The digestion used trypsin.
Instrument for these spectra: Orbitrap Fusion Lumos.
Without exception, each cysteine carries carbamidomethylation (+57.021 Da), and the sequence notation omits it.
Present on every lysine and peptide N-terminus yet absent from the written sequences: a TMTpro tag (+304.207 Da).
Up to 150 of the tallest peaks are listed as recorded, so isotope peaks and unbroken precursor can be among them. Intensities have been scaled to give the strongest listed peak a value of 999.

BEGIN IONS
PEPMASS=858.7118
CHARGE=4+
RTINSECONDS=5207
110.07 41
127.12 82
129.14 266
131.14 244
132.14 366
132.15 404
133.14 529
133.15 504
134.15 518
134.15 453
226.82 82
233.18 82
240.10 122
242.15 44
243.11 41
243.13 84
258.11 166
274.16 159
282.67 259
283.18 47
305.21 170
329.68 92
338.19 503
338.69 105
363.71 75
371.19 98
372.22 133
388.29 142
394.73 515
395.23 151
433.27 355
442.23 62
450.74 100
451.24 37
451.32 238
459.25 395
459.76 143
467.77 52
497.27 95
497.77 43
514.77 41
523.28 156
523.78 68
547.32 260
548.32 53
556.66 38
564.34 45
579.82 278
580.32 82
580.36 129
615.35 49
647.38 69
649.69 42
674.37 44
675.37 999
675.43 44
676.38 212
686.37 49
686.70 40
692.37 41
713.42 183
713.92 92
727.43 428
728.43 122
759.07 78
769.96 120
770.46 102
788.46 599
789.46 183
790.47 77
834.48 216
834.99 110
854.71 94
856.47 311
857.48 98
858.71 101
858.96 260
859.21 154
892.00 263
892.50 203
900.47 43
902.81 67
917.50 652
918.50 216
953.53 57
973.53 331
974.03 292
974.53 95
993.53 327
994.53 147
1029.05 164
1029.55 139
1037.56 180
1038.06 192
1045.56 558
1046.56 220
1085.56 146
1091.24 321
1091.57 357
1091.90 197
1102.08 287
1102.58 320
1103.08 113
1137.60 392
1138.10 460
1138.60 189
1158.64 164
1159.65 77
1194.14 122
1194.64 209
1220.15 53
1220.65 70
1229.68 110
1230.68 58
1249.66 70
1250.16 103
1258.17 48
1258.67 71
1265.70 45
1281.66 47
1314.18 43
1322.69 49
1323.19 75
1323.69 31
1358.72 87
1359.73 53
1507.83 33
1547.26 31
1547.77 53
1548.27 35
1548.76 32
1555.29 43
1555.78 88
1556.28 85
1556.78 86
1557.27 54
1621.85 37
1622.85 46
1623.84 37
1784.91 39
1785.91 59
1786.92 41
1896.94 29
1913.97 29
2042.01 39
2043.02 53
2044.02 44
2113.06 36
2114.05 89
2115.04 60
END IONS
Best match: QNQLEQLAEQYDELKHEFEK (secure, 99%)
Molecular formula: C134[13C]21H242N32[15N]6O48
Theoretical neutral mass: 3430.8190 Da
Error: -0.3 ppm
Interpreted peaks:
ion	m/z
b3	675.37
b5	917.50
b4	788.46
b6	1045.56
tag reporter	133.14
tag reporter	134.15
tag reporter	133.15
y13++ iso1	1138.10
tag reporter	134.15
y3	727.43
tag reporter	132.15
y13++	1137.60
tag reporter	132.14
b1	433.27
y10++	973.53
y5	993.53
y12++ iso1	1102.58
y4	856.47
y10++ iso1	974.03
y12++	1102.08
tag reporter	129.14
y9++	892.00
p++++ iso1	858.96
b2	547.32
tag reporter	131.14
y1	451.32
b6 iso1	1046.56
b5 iso1	918.50
y8++	834.48
b3 iso1	676.38
y14++ iso1	1194.64
y9++ iso1	892.50
y11++ iso1	1038.06
y13++ iso2	1138.60
b4 iso1	789.46
y6++	713.42
y11++	1037.56
tag ion	305.21
EQ internal	258.11
y11-NH3++	1029.05
b7	1158.64
p++++ iso2	859.21
y5 iso1	994.53
y11-NH3++ iso1	1029.55
y2	580.36
y14++	1194.14
EQ-H2O internal	240.10
y3 iso1	728.43
y7++	769.96
y12++ iso2	1103.08
y8++ iso1	834.99
b8	1229.68
y15-NH3++ iso1	1250.16
y7++ iso1	770.46
p++++	858.71
QLE internal	371.19
y4 iso1	857.48
y5++	497.27
y10++ iso2	974.53
y6++ iso1	713.92
b9	1358.72
LE internal	243.13
tag reporter	127.12
DELK internal	790.47
b7 iso1	1159.65
y16++ iso1	1323.19
y15++ iso1	1258.67
b15++ iso1	1220.65
y15-NH3++	1249.66
a3	647.38
EQLA internal	442.23
b8 iso1	1230.68
b2 iso1	548.32
b9 iso1	1359.73
b15++	1220.15
y16++	1322.69
y15++	1258.17
QL internal	242.15
y16-NH3++	1314.18
b5-NH3	900.47
y5++ iso1	497.77
immonium H	110.07
NQ internal	243.11
y8+++	556.66
y16++ iso2	1323.69